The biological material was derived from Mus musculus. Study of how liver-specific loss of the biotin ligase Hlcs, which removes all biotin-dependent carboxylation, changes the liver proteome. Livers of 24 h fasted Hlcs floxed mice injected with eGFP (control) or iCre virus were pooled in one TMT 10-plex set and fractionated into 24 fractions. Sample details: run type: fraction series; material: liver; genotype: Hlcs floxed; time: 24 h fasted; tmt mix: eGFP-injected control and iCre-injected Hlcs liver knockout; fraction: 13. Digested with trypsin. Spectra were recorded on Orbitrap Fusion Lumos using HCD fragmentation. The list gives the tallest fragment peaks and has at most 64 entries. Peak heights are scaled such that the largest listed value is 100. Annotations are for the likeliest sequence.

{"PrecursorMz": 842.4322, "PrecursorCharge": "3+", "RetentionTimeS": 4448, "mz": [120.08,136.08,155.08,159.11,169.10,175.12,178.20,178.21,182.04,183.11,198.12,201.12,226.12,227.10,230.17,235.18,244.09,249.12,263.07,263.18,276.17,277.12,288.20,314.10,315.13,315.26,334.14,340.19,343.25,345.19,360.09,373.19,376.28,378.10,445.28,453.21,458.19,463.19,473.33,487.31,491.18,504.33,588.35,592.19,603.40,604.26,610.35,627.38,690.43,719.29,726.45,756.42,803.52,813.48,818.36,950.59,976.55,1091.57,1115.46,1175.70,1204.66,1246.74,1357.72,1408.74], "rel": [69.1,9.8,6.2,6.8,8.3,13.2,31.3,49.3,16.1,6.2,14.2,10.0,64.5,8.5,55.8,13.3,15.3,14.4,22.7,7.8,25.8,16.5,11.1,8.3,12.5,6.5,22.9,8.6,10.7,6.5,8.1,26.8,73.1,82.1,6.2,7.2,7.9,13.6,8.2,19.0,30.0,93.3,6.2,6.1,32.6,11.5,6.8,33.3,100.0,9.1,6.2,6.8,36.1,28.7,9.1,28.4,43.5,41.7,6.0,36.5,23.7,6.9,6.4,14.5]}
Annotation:
imm. F	120.08
int. AP	169.10
int. LS-H2O	183.11
int. PQ-CO	198.12
int. LS	201.12
int. PQ	226.12
cleaved tag	230.17
int. NE	244.09
b2	263.07
b3-CH4SO	314.10
int. NEA	315.13
b3-H2O	360.09
int. PQF	373.19
y1	376.28
b3	378.10
int. DVNE	458.19
a4	463.19
y2-NH3	487.31
b4	491.18
y2	504.33
y8^2	588.35
y3	603.40
b5	604.26
y4	690.43
b6	719.29
y5	803.52
b7	818.36
y6	950.59
b10-NH3	1115.46
y8	1175.70
y9	1246.74
First choice: DM[Oxidation]DLIDVNEAFAPQFLSVQK[TMT6plex]
Match probability: 0.99
Mods: oxidation on M2 and a TMT 6/10/11-plex tag on K20 | Chemical formula: C110[13C]4H178N25[15N]O36S | Cleavages seen: 14 of 19 | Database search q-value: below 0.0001 | Protein match: 3-ketoacyl-CoA thiolase, mitochondrial (Acaa2, Q8BWT1) | Position in protein: 313-332 | Measured neutral mass: 2524.275 Da | Stretches of unproven order: D1-M2, N8-F11, P13-Q14